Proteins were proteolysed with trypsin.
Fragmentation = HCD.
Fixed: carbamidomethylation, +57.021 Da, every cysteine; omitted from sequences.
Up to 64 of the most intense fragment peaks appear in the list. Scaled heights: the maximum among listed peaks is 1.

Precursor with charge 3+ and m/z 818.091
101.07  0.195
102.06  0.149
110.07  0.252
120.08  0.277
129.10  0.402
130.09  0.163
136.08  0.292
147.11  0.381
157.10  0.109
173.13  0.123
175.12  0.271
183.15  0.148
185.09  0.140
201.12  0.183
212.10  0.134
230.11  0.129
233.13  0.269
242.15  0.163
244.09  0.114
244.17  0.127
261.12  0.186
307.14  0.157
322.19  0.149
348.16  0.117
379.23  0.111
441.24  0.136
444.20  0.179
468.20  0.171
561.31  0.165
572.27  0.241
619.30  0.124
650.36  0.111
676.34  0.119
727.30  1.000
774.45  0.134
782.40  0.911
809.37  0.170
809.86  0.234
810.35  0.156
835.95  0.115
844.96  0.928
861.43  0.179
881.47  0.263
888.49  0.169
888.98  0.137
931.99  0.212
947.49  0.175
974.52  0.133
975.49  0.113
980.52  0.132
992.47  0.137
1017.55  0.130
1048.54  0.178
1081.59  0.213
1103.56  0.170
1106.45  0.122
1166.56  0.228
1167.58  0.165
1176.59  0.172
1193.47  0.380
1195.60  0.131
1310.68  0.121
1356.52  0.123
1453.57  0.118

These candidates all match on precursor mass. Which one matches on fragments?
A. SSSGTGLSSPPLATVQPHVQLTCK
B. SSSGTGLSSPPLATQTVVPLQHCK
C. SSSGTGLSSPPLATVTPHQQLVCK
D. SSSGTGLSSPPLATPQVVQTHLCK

SSSGTGLSSPPLATQTVVPLQHCK, listed as B. The b and y ion matches total 6 for A, 13 for B, 6 for C and 6 for D.

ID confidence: very high
Annotated peaks:
m/z 147.11: y1+
m/z 307.14: y2+
m/z 444.20: y3+
m/z 572.27: y4+
m/z 782.40: y6+
m/z 881.47: y7+
m/z 441.24: y7++
m/z 980.52: y8+
m/z 1081.59: y9+
m/z 1310.68: y11+
m/z 844.96: y15++
m/z 888.49: y16++
m/z 931.99: y17++
m/z 129.10: y1-H2O+
m/z 130.09: y1-NH3+
m/z 835.95: y15-H2O++
m/z 244.09: b3-H2O+
m/z 379.23: int. PPLA
m/z 101.07: immonium Q
m/z 110.07: immonium H